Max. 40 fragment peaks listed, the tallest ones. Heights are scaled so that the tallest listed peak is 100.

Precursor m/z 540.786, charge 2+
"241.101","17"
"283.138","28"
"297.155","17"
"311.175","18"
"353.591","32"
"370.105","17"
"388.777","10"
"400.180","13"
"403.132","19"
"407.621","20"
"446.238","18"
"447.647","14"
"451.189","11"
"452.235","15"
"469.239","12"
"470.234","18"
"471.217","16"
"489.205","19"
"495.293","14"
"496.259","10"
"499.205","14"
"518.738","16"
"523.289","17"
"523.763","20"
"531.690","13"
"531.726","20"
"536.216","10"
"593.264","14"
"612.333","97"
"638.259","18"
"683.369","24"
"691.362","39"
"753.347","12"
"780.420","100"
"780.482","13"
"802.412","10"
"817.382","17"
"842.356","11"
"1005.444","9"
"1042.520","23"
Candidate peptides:
1) ATQPAPPKAEA (confidence 85%)
PTMs: none
Molecular formula: C47H77N13O16
Calculated monoisotopic mass: 1079.5611 Da
Explained intensity: 36%
Bond coverage: 4 of 10
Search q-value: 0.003
Protein: Uncharacterized protein (CCNA_01581, A0A0H3C8B7)
Location: 60-70
Termini: one end was not made by the enzyme
Residues the ladder does not order: A1-Q3, P6-E10
Peak identities: y6 at 612.333, y7 at 683.369, y8 at 780.420, b5 at 469.239, b10²⁺ at 496.259, b3-H2O at 283.138, internal QPA at 297.155, internal PPKAE at 523.289

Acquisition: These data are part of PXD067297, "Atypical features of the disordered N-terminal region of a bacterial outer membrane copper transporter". The sample comes from Caulobacter vibrioides NA1000. Conditions of this sample: strain: NA1000; medium: PYE. The enzyme used for digestion was trypsin. Analysis was carried out on timsTOF Pro.